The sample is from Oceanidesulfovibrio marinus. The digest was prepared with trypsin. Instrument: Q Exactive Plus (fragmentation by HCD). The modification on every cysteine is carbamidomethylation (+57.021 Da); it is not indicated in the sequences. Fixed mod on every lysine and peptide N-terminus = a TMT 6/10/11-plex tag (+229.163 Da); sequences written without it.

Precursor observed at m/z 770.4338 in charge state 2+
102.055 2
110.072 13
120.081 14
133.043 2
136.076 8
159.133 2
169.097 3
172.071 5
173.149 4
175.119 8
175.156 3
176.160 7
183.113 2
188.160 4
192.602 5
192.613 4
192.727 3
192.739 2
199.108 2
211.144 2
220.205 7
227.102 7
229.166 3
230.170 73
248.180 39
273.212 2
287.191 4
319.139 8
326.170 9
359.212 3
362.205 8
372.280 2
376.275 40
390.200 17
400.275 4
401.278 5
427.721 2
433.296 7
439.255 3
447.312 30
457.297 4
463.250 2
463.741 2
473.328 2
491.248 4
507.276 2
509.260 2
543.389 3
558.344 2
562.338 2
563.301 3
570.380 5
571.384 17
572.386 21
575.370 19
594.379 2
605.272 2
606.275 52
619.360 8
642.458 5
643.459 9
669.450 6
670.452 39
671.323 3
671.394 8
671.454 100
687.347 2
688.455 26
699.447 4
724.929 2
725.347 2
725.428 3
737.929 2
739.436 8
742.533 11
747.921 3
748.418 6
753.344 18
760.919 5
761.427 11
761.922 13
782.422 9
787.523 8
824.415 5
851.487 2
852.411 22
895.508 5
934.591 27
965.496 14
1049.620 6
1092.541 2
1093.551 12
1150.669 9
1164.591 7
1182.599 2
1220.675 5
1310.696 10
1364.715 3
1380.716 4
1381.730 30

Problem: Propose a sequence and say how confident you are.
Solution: CTDFVLQAK, almost certain, 99%

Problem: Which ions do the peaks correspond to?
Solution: y1 376.275 | y2 447.312 | y3 575.370 | y4 688.455 | y5 787.523 | y6 934.591 | y7 1049.620 | y8 1150.669 | b1 390.200 | b2 491.248 | b3 606.275 | b4 753.344 | b5 852.411 | b6 965.496 | b7 1093.551 | b8 1164.591 | y3-NH3 558.344 | a1 362.205 | a2 463.250 | a4 725.347 | a5 824.415 | p-H2O(2+) 761.427 | p-NH3(2+) 761.922 | imm(F) 120.081 | imm(C(cam)) 133.043 | tag ion 230.170

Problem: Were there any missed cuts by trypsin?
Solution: It has none.

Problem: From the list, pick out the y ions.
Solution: y1, y2, y3, y4, y5, y6, y7 and y8.

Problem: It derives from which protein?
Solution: Choloylglycine hydrolase/NAAA C-terminal domain-containing protein (DQK91_19730, A0A6P1ZCF4), residues 43 to 51 (not unique: other genes encoding it, 1).

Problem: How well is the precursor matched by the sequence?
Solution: Taking 770.4339 as the calculated m/z, the error equals -0.1 ppm.